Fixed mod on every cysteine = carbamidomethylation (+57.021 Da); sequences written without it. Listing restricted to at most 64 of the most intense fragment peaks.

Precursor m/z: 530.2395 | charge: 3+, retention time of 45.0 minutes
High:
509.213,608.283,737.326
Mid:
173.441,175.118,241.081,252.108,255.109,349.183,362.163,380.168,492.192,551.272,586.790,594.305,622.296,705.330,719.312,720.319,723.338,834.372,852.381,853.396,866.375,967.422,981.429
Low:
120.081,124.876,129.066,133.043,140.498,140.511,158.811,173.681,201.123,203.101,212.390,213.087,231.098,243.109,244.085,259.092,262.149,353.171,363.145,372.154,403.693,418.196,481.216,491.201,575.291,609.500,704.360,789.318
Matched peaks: 175.12 = y1 +R, 262.15 = y2 +S, 349.18 = y3 +S, 608.28 = y5 +VC, 737.33 = y6 +E, 866.38 = y7 +E, 967.42 = y8 +T, 252.11 = b2 +HN, 380.17 = b3 +Q, 509.21 = b4 +E, 255.11 = b4(2+), 622.30 = b5 +L, 723.34 = b6 +T, 852.38 = b7 +E, 981.43 = b8 +E, 719.31 = y6-H2O, 362.16 = b3-H2O, 363.15 = b3-NH3, 491.20 = b4-H2O, 492.19 = b4-NH3, 705.33 = b6-H2O, 353.17 = b6-H2O(2+), 834.37 = b7-H2O, 481.22 = a4, 203.10 = TE-CO internal, 213.09 = TE-H2O internal, 231.10 = TE internal, 241.08 = EE-H2O internal, 243.11 = NQ internal, 259.09 = EE internal, 372.15 = NQE internal, 133.04 = Imm-C(cam)
Leading candidate: HNQELTEEVCSSR (99%)
Modifications: only the fixed ones; Elemental formula: C62H101N21O26S; Monoisotopic mass: 1587.6947 Da; Error: +1.2 ppm; Cleavages seen: 10 of 12; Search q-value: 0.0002; Source protein: CDK5 regulatory subunit-associated protein 2 (Cdk5rap2, Q8K389); Residues: 1525-1537; Taxon: Mus musculus; Residues whose order the peaks leave open: H1-N2, V9-C10

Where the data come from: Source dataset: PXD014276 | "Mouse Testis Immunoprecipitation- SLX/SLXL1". This one is from Mus musculus. Immunoprecipitation of SLX/SLXL1 from mouse testis lysate followed by mass spectrometry. Testes from wild type, Slx knockout, Slxl1 knockout and double knockout males were compared to identify interacting proteins. Sample details: material: testis lysate; treatment: SLX/SLXL1 antibody immunoprecipitation. For digestion, trypsin was used. Fragmentation | HCD.